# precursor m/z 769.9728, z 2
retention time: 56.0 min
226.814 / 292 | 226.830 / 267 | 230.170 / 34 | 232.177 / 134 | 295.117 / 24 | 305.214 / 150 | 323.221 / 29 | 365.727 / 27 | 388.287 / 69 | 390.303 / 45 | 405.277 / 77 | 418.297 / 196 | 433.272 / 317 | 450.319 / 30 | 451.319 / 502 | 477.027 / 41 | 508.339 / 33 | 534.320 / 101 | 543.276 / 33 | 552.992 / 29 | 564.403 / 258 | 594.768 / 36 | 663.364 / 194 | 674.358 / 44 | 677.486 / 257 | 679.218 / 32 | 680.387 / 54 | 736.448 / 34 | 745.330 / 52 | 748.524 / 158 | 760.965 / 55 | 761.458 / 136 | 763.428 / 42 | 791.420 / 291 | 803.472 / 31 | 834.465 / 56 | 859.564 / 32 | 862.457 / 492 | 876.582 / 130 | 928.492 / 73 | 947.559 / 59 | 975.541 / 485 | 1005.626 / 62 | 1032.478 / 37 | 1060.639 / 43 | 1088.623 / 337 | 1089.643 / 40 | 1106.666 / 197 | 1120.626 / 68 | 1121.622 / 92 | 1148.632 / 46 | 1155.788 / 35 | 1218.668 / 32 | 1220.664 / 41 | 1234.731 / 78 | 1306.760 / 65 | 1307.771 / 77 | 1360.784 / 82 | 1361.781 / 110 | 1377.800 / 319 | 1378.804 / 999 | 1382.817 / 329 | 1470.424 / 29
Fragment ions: y1 451.319, y2 564.403, y3 677.486, y4 748.524, y5 876.582, y6 1005.626, y7 1106.666, b1 433.272, b2 534.320, b3 663.364, b4 791.420, b5 862.457, b6 975.541, b7 1088.623, y7-17 1089.643, a1 405.277, a4 763.428, a5 834.465, p-18^2 760.965, p-17^2 761.458, whole tag 305.214
Putative peptide: (tmtpro)-QTEQALLK(tmtpro) - firm
Molecular formula: C56[13C]14H121N13[15N]4O20 | Error: -0.9 ppm | Explained intensity: 51% | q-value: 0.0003 | Measured neutral mass: 1537.931 Da

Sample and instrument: Peptides were generated by digestion with trypsin. The mass spectrometer was Orbitrap Fusion Lumos.